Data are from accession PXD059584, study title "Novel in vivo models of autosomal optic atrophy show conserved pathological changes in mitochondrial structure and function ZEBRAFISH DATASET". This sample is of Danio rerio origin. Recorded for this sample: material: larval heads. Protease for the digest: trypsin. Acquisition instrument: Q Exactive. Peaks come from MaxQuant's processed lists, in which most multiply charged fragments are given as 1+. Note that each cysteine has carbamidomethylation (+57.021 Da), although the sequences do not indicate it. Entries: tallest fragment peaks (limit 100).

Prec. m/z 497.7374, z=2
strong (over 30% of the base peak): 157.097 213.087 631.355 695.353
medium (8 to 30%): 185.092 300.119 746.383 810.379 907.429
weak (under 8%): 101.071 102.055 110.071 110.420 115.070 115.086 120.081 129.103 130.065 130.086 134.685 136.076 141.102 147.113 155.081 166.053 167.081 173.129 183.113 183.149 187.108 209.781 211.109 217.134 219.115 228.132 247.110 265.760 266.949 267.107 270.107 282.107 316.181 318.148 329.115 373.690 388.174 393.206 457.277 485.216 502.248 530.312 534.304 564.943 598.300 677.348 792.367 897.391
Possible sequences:
* SPDPLRYM[Oxidation] (firm)
Elemental formula: C43H67N11O14S; Calculated mass: 993.4590 Da; Share of listed intensity explained: 78%; Backbone bonds with an ion: 7 of 7; Source protein: Collagen type II, alpha-1b (col2a1b, L0S5L0); Residues: 1238-1245; Species: Danio rerio; Stretches of unproven order: none
Annotated peaks:
m/z 102.055: y1-CH4SO+
m/z 136.076: imm. Y
m/z 157.097: a2+
m/z 166.053: y1+
m/z 167.081: b2-H2O+
m/z 185.092: b2+
m/z 213.087: int PD
m/z 282.107: b3-H2O+
m/z 300.119: b3+
m/z 329.115: y2+
m/z 485.216: y3+
m/z 534.304: y4-CH4SO+
m/z 598.300: y4+
m/z 631.355: y5-CH4SO+
m/z 695.353: y5+
m/z 746.383: y6-CH4SO+
m/z 792.367: y6-H2O+
m/z 810.379: y6+
m/z 907.429: y7+